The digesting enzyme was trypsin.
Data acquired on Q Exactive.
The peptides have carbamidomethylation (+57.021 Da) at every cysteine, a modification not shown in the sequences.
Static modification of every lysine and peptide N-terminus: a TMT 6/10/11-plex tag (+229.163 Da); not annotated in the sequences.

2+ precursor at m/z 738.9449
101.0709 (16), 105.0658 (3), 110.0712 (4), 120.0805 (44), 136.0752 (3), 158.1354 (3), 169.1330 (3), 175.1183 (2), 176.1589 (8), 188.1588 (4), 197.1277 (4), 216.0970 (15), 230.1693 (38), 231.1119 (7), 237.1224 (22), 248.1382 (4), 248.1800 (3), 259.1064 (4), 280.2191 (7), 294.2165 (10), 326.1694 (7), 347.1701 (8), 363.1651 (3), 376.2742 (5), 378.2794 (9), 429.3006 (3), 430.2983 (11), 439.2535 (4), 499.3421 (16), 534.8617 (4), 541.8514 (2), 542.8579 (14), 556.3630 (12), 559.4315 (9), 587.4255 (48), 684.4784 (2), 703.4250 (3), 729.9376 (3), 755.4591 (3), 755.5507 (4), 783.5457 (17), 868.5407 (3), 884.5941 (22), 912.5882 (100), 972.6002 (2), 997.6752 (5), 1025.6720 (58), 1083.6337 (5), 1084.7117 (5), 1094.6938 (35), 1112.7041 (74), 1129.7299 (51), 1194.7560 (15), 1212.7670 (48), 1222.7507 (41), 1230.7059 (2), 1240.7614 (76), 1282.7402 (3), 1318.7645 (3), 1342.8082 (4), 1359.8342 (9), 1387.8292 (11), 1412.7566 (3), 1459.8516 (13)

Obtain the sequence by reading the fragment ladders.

With a charge of 2+, the precursor at m/z 738.9449 amounts to 1475.875 Da as a neutral molecule.

b ladder from the N-terminus, baseline proton = 1.007:
b1 587.4255: +586.4182 = K(+229.16) with the terminal +229.16
b2 684.4784: +97.0529 = P
b3 783.5457: +99.0673 = V
b4 912.5882: +129.0425 = E
b5 1025.6720: +113.0838 = L/I
b6 1112.7041: +87.0321 = S
b7 1240.7614: +128.0573 = Q
b8 1387.8292: +147.0678 = F
Final b -> MH+ less water: 71.04 = A

matched_peptide = KPVELSQFA; calculated_mass = 1475.875 Da. Note that the steps do not separate L from I.

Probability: 99%
Fragment ions:
b4	912.5882
b7	1240.7614
b6	1112.7041
b5	1025.6720
a7	1212.7670
b1	587.4255
imm(F)	120.0805
b7-H2O	1222.7507
whole tag	230.1693
b6-H2O	1094.6938
a4	884.5941
y2	237.1224
b3	783.5457
imm(Q)	101.0709
int(SQ)	216.0970
b8	1387.8292
a8	1359.8342
a1	559.4315
y3-H2O	347.1701
int(PVE)	326.1694
a5	997.6752
a6	1084.7117
a3	755.5507
int(PV)	197.1277
int(PVEL)	439.2535
precursor-H2O^2+	729.9376
int(PV-CO)	169.1330
int(SQF)	363.1651
b2	684.4784